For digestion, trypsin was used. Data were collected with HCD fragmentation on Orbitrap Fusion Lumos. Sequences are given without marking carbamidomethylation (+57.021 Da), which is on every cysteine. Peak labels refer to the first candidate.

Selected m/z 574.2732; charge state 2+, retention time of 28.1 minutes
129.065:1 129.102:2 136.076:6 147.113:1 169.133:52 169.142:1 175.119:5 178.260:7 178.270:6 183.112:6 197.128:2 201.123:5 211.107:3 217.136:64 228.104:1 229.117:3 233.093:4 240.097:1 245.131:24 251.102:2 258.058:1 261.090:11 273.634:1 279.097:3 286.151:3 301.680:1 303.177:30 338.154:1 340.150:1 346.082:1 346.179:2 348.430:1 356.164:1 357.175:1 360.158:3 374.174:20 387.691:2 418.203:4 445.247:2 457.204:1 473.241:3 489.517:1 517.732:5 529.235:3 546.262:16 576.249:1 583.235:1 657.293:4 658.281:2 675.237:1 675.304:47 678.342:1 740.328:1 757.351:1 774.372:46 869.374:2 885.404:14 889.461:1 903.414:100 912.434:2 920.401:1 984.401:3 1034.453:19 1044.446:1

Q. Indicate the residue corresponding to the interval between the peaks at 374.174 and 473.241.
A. With a residue mass of 99.068, valine (V) matches the gap of 99.067.

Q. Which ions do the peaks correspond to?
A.
m/z 175.12: y1+
m/z 303.18: y2+
m/z 418.20: y3+
m/z 546.26: y4+
m/z 273.63: y4++
m/z 675.30: y5+
m/z 338.15: y5++
m/z 774.37: y6+
m/z 387.69: y6++
m/z 903.41: y7+
m/z 1034.45: y8+
m/z 517.73: y8++
m/z 245.13: b2+
m/z 374.17: b3+
m/z 473.24: b4+
m/z 286.15: y2-NH3+
m/z 529.24: y4-NH3+
m/z 657.29: y5-H2O+
m/z 658.28: y5-NH3+
m/z 757.35: y6-NH3+
m/z 885.40: y7-H2O+
m/z 356.16: b3-H2O+
m/z 217.14: a2+
m/z 346.18: a3+
m/z 445.25: a4+
m/z 201.12: int(EV-CO)
m/z 211.11: int(EV-H2O)
m/z 229.12: int(EV)
m/z 233.09: int(ME-CO)
m/z 261.09: int(ME)
m/z 357.18: int(VEQ)
m/z 360.16: int(MEV)

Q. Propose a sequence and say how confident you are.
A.
* LMEVEQDQR [very strong]

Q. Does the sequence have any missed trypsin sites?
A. No site was missed.